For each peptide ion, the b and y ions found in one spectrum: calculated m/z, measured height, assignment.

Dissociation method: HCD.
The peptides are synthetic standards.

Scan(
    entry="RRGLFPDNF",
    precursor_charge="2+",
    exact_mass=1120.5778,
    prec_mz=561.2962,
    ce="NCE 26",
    data=[(166.09,40,"y1+"),(280.13,10,"y2+"),(421.74,999,"b7++"),(478.76,60,"b8++"),(492.21,70,"y4+"),(630.38,20,"b5+")]
)

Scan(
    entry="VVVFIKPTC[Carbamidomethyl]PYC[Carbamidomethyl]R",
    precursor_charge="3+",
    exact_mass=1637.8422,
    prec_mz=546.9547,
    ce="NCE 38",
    data=[(175.12,80,"y1+"),(199.14,420,"b2+"),(298.14,20,"y4++"),(298.21,30,"b3+"),(335.15,20,"y2+"),(378.15,10,"y5++"),(477.20,100,"y7++"),(498.21,30,"y3+"),(541.25,150,"y8++"),(595.27,210,"y4+"),(671.33,20,"y10++"),(720.86,20,"y11++"),(755.30,80,"y5+"),(856.34,80,"y6+"),(953.40,999,"y7+"),(1081.49,130,"y8+"),(1194.58,50,"y9+")]
)

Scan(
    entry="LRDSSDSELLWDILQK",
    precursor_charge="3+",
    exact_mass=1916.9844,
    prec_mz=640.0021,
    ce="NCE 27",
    data=[(147.11,90,"y1+"),(270.19,10,"b2+"),(275.17,100,"y2+"),(381.17,20,"b7++"),(388.26,110,"y3+"),(401.73,80,"y6++"),(445.70,130,"b8++"),(458.27,80,"y7++"),(501.34,110,"y4+"),(502.24,180,"b9++"),(514.81,10,"y8++"),(558.78,70,"b10++"),(559.28,50,"b5+"),(616.37,340,"y5+"),(651.82,40,"b11++"),(674.31,100,"b6+"),(709.33,60,"b12++"),(761.34,70,"b7+"),(765.88,20,"b13++"),(802.45,999,"y6+"),(890.39,719,"b8+"),(915.53,340,"y7+"),(1003.47,559,"b9+"),(1028.61,70,"y8+"),(1116.55,210,"b10+"),(1417.66,20,"b12+")]
)

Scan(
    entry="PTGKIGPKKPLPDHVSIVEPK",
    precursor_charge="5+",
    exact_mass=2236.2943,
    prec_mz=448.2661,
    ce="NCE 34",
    data=[(147.11,190,"y1+"),(187.11,20,"y3++"),(199.11,80,"b2+"),(244.17,999,"y2+"),(256.13,10,"b3+"),(277.67,10,"b6++"),(303.20,20,"b9+++"),(335.55,20,"b10+++"),(373.21,20,"y3+"),(374.20,20,"y10+++"),(384.22,70,"b4+"),(390.24,30,"b8++"),(443.93,30,"b13+++"),(454.29,100,"b9++"),(454.76,100,"y8++"),(472.28,130,"y4+"),(489.62,220,"b14+++"),(502.82,10,"b10++"),(512.28,30,"y9++"),(522.64,70,"b15+++"),(551.65,110,"b16+++"),(554.33,30,"b6+"),(559.36,20,"b11++"),(560.80,150,"y10++"),(585.36,60,"y5+"),(617.35,20,"y11++"),(665.40,30,"b13++"),(672.39,190,"y6+"),(733.93,20,"b14++"),(771.46,40,"y7+"),(779.48,20,"b8+"),(783.46,10,"b15++"),(826.98,20,"b16++"),(908.52,20,"y8+"),(1120.60,10,"y10+")]
)

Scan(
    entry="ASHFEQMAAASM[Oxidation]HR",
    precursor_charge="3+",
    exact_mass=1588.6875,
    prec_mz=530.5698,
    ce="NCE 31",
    data=[(156.59,20,"y2++"),(159.08,50,"b2+"),(175.12,340,"y1+"),(230.11,20,"y3++"),(273.63,170,"y4++"),(286.63,20,"b5++"),(296.14,170,"b3+"),(309.14,260,"y5++"),(312.18,140,"y2+"),(344.66,280,"y6++"),(350.66,210,"b6++"),(380.18,180,"y7++"),(416.18,230,"b7++"),(443.20,170,"b4+"),(445.70,60,"y8++"),(451.69,180,"b8++"),(459.21,110,"y3+"),(487.21,70,"b9++"),(509.73,20,"y9++"),(546.25,629,"y4+"),(572.25,180,"b5+"),(574.25,40,"y10++"),(617.28,769,"y5+"),(647.79,170,"y11++"),(688.32,999,"y6+"),(700.30,739,"b6+"),(716.32,40,"y12++"),(759.36,410,"y7+"),(831.35,410,"b7+"),(890.40,50,"y8+"),(902.38,190,"b8+"),(973.42,80,"b9+")]
)

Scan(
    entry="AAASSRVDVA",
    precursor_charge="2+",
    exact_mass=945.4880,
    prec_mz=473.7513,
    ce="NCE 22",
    data=[(143.08,719,"b2+"),(189.12,160,"y2+"),(214.12,270,"b3+"),(301.15,150,"b4+"),(304.15,20,"y3+"),(367.20,20,"y7++"),(379.69,230,"b8++"),(388.18,20,"b5+"),(402.71,559,"y8++"),(403.22,190,"y4+"),(429.23,619,"b9++"),(438.23,160,"y9++"),(544.28,60,"b6+"),(559.32,100,"y5+"),(643.35,70,"b7+"),(646.35,380,"y6+"),(733.38,589,"y7+"),(758.38,410,"b8+"),(804.42,999,"y8+"),(857.45,170,"b9+"),(875.46,70,"y9+")]
)

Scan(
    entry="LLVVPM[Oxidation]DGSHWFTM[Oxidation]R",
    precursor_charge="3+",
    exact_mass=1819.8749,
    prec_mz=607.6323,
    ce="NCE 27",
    data=[(227.18,320,"b2+"),(326.24,170,"b3+"),(425.31,20,"b4+"),(519.23,10,"y8++"),(570.27,20,"y4+"),(650.27,20,"y10++"),(698.79,999,"y11++"),(748.33,240,"y12++"),(756.35,20,"y5+"),(797.86,230,"y13++"),(854.40,30,"y14++"),(1037.46,10,"y8+"),(1152.49,10,"y9+"),(1396.58,20,"y11+")]
)